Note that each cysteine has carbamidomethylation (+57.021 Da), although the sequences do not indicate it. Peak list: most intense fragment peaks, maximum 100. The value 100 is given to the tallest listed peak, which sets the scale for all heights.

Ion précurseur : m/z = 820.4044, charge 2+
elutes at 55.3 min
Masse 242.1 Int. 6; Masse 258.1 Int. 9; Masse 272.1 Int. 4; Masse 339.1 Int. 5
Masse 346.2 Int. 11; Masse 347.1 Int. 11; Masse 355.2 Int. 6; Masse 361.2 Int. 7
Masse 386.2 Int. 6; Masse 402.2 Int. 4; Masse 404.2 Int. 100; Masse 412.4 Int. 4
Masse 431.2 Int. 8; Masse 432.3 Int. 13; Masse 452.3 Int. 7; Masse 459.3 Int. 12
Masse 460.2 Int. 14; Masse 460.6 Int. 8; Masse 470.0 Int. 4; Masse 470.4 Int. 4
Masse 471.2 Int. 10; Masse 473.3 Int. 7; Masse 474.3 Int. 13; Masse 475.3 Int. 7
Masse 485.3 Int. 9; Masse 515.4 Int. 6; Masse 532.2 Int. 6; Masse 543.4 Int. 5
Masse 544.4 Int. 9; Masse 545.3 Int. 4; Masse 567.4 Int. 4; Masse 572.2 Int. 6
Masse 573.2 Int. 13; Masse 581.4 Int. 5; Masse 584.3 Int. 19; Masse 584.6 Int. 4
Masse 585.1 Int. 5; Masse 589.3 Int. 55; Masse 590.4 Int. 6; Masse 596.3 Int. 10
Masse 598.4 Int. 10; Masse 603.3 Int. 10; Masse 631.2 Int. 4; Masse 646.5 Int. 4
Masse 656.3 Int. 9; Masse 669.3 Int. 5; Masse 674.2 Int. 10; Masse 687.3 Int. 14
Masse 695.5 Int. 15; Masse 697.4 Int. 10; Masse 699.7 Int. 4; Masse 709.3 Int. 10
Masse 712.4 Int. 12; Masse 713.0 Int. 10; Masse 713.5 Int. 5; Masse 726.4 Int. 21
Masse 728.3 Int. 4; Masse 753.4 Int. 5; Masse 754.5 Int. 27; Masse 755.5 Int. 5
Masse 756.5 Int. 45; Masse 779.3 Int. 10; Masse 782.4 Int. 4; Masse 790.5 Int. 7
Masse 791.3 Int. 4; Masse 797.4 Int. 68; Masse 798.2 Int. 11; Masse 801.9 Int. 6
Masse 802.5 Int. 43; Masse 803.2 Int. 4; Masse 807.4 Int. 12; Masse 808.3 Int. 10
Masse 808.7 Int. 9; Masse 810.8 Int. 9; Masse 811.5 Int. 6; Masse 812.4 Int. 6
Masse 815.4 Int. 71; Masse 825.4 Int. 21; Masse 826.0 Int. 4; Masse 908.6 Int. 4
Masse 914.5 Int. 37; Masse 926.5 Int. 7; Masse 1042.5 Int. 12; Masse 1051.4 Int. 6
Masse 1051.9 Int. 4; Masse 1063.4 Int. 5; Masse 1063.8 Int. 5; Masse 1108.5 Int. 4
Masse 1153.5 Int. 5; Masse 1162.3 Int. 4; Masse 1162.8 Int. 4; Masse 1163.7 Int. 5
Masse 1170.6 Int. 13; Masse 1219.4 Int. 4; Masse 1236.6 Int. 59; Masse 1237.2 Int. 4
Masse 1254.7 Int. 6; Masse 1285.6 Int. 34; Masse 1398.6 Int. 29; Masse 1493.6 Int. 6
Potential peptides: {"IQIDQQVPEGQPCK": "very strong"}
Elemental formula: C69H114N20O24S
Monoisotopic mass: 1638.8036 Da
Precursor error: -5.7 ppm
Cleavages seen: 10 of 13
Protein match: WW domain-containing protein (AB1Y20_014088, A0AB34IHF2)
Marked peaks: 404.2: y3 | 532.2: y4 | 589.3: y5 | 815.4: y7 | 914.5: y8 | 1042.5: y9 | 1170.6: y10 | 1285.6: y11 | 1398.6: y12 | 242.1: b2 | 355.2: b3 | 470.4: b4 | 598.4: b5 | 726.4: b6 | 825.4: b7 | 1051.4: b9 | 1108.5: b10 | 1236.6: b11 | 1493.6: b13 | 386.2: y3-18 | 572.2: y5-17 | 1153.5: y10-17 | 452.3: b4-18 | 581.4: b5-17 | 709.3: b6-17 | 807.4: b7-18 | 811.5: prec-18^2+ | 590.4: y5 isotope

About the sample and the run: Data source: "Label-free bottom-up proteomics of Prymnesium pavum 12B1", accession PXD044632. Species: Prymnesium parvum. Sample conditions: strain: 12B1; material: lyophilized cell pellet; extract: tryptic peptides (urea/SDS lysate). The digesting enzyme was trypsin. Fragment spectra were generated by CID and measured on Orbitrap Fusion. Low-resolution MS/MS; allow 0.5 m/z on fragment masses.